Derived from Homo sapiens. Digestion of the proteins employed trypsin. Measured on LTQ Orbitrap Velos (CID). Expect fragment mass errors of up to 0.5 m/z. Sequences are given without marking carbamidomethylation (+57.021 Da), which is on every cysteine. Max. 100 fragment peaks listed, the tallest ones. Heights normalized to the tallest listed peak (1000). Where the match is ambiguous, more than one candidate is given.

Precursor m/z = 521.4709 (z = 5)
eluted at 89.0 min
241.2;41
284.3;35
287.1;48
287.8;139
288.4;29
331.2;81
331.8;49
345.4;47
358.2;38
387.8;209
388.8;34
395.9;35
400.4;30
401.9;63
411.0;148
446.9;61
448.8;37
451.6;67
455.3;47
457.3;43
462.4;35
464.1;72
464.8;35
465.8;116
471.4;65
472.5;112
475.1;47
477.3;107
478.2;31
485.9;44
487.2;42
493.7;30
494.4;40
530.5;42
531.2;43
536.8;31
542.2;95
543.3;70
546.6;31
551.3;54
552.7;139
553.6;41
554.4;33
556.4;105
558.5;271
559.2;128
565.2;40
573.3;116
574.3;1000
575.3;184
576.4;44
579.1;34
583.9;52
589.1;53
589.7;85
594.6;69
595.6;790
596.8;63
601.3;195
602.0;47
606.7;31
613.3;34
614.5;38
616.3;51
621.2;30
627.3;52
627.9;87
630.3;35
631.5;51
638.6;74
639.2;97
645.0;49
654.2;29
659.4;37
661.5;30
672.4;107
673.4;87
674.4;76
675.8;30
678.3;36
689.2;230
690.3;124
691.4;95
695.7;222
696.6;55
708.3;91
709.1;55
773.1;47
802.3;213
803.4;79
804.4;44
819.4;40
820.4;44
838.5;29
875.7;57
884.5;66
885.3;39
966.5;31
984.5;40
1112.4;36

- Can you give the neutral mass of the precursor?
  It comes to 2602.318 Da, via (m/z − 1.00728) × 5.

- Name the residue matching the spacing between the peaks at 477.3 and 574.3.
  For a gap of 97.0, the match is proline (P), with residue mass 97.1.

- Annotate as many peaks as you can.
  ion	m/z
y4+	477.3
y5+	574.3
y5++	287.8
y10++	616.3
y12++	708.3
y15+++	601.3
y16+++	639.2
b4+	542.2
b5+	689.2
b6+	802.3
b7++	465.8
y15-H2O+++	595.6
y4+ M+1	478.2
y5+ M+1	575.3
b5+ M+1	690.3
b6+ M+1	803.4

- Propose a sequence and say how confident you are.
  CLHMFLQEEAIDR(+10)NYVPGK(+8)VR(+10)
Estimated confidence: firm

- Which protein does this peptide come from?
  Sorting nexin-12 (SNX12, Q9UMY4), residues 141 to 161.